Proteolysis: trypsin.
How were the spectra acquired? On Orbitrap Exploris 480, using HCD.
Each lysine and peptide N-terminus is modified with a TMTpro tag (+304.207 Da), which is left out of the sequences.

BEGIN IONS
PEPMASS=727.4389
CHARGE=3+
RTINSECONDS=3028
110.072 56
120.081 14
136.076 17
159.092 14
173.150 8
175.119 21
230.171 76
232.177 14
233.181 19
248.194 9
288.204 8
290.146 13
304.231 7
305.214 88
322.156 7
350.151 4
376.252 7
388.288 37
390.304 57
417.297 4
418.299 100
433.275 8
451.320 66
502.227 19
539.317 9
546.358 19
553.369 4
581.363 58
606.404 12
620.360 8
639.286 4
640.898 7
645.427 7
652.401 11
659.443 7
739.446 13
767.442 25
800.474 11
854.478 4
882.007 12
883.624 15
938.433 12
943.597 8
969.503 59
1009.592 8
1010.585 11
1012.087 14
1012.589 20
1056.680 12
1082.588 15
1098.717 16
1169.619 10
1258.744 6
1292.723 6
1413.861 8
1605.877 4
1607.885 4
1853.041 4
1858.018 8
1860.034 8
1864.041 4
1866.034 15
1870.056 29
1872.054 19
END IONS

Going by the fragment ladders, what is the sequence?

Precursor m/z 727.4389, charge 3+, neutral mass 2179.295 Da.

For the y series, read from the C-terminus and start from water plus a proton (19.018):
y1 451.320: +432.302 = K(+304.21)
y2 883.624: +432.304 = K(+304.21)
y4 1098.717: +215.093 = a gap consistent with N + T, or Q + S
y ion 1413.861: +315.144 = unidentified residues
Step from the last y ion to MH+: 766.44 = unidentified residues

b series | from N-terminus | start H+ (1.007):
b1 418.299: +417.292 = L/I with the terminal +304.21
b2 581.363: +163.064 = Y
b3 767.442: +186.079 = W
b4 854.478: +87.036 = S
b5 969.503: +115.025 = D
b6 1082.588: +113.085 = L/I
b7 1169.619: +87.031 = S
Final b -> MH+ less water: 992.67 = unidentified residues

The complement of y 883.624 lies 128.07 from b 1169.619: Q

Peptide: IYWSDLSQKK | calculated mass: 2179.282 Da. The ladders do not distinguish L from I.

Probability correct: 99%
Assigned peaks:
| m/z | ion |
|---|---|
| 136.076 | Y immonium |
| 159.092 | W immonium |
| 305.214 | tag ion |
| 322.156 | YW-CO internal |
| 350.151 | YW internal |
| 390.304 | a_1+ |
| 418.299 | b_1+ |
| 451.320 | y_1+ |
| 553.369 | a_2+ |
| 581.363 | b_2+ |
| 606.404 | y_5++ |
| 739.446 | a_3+ |
| 767.442 | b_3+ |
| 800.474 | y_8++ |
| 854.478 | b_4+ |
| 882.007 | y_9++ |
| 883.624 | y_2+ |
| 969.503 | b_5+ |
| 1082.588 | b_6+ |
| 1098.717 | y_4+ |
| 1169.619 | b_7+ |
| 1413.861 | y_7+ |